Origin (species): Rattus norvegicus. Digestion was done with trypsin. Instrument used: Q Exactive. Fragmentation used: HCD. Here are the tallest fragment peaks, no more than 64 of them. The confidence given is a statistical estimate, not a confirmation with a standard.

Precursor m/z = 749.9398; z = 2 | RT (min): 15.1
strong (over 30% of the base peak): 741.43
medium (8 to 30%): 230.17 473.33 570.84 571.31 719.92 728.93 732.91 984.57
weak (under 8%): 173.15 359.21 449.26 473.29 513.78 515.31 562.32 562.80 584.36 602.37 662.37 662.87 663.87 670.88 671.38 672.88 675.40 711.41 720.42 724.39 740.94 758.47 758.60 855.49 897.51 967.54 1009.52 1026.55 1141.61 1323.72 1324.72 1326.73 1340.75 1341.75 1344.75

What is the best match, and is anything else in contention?
(tmt)-ERPEREPK(tmt) 98%

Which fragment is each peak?
473.33 -> y2; 602.37 -> y3; 758.47 -> y4; 984.57 -> y6; 570.84 -> y7^2; 359.21 -> b1; 515.31 -> b2; 897.51 -> b5; 449.26 -> b5^2; 1026.55 -> b6; 513.78 -> b6^2; 584.36 -> y3-H2O; 967.54 -> y6-NH3; 562.32 -> y7-NH3^2; 724.39 -> b4-NH3; 1009.52 -> b6-NH3; 740.94 -> parent-H2O^2; 741.43 -> parent-NH3^2; 230.17 -> whole tag

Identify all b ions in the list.
b1, b2, b5 and b6.

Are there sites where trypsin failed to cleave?
The missed-cleavage count is 1, with no cut after R5.

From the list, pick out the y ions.
y2, y3, y4, y6 and y7.